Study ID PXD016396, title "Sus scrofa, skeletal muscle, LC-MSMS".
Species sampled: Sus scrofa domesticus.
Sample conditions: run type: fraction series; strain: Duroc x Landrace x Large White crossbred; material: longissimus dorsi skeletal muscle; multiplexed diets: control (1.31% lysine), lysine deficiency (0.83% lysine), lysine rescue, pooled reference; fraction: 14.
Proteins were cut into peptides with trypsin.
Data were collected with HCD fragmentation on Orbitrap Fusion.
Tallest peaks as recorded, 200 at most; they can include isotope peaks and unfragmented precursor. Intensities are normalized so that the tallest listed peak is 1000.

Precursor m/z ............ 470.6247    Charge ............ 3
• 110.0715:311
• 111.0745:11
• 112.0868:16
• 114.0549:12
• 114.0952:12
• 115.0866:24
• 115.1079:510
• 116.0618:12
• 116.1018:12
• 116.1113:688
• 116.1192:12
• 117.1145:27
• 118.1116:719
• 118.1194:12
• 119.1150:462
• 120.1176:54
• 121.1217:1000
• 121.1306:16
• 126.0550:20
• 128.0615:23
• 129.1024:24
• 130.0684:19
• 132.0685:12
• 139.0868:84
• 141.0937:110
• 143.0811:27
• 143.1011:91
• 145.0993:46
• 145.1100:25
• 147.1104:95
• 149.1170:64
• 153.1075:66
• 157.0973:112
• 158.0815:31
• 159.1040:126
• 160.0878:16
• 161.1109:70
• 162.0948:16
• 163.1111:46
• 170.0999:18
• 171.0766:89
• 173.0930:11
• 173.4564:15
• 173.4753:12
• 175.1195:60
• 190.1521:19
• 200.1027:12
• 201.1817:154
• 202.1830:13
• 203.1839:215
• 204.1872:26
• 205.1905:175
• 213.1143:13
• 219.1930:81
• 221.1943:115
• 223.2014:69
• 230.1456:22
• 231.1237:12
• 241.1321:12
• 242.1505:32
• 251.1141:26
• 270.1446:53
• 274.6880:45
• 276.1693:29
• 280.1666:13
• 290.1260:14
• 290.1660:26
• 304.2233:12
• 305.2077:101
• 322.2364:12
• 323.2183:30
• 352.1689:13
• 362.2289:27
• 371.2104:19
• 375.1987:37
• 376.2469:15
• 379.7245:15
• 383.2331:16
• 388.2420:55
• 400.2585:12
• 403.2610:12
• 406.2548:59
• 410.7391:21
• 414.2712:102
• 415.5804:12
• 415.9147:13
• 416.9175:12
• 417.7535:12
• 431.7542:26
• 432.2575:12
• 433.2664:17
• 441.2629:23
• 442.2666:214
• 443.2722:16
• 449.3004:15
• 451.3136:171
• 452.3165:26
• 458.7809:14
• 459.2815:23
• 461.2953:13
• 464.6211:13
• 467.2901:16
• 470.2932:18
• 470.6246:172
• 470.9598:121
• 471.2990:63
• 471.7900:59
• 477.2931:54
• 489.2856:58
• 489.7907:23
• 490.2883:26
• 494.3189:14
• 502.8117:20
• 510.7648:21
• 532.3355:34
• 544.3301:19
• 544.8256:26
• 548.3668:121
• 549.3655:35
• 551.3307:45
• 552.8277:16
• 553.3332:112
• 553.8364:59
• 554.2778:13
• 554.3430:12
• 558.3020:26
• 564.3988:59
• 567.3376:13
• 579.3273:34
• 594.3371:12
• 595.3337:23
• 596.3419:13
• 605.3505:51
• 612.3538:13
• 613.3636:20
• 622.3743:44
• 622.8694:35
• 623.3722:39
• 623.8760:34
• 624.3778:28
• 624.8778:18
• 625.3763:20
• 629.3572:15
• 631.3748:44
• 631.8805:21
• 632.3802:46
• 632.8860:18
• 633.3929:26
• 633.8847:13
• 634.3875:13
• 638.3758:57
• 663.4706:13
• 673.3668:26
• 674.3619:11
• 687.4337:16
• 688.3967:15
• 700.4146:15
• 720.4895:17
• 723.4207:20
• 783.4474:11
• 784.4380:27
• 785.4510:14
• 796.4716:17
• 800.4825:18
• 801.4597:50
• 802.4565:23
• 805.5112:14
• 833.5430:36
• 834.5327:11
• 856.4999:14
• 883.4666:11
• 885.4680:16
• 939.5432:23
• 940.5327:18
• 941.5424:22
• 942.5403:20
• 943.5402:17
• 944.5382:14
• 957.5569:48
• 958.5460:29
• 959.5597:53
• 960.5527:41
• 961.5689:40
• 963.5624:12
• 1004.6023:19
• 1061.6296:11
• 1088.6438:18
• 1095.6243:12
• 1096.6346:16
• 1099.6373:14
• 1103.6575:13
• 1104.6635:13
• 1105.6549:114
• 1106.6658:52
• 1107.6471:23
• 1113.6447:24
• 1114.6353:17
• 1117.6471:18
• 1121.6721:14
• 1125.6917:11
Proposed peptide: (itraq8)-TAQTRPK(itraq8)
Estimated confidence: uncertain
Neutral mass: 1408.852 Da
Annotated peaks: 112.0868 imm R-NH3, 115.1079 reporter ion, 116.1018 reporter ion, 116.1113 reporter ion, 116.1192 reporter ion, 117.1145 reporter ion, 118.1116 reporter ion, 118.1194 reporter ion, 119.1150 reporter ion, 120.1176 reporter ion, 121.1217 reporter ion, 274.6880 y2++, 305.2077 whole tag, 403.2610 y4++, 406.2548 b1, 431.7542 b5++, 432.2575 b5++ M+1, 449.3004 a2, 451.3136 y1, 452.3165 y1 M+1, 458.7809 y5-NH3++, 459.2815 b2-H2O, 464.6211 p-H2O+++, 467.2901 y5++, 470.6246 p+++, 470.9598 p+++ M+1, 471.2990 p+++ M+2, 477.2931 b2, 502.8117 y6++, 548.3668 y2, 549.3655 y2 M+1, 605.3505 b3, 687.4337 y3-NH3, 688.3967 b4-H2O, 805.5112 y4, 941.5424 b6-H2O, 942.5403 b6-H2O M+1, 943.5402 b6-H2O M+2, 944.5382 b6-H2O M+3, 959.5597 b6, 1004.6023 y6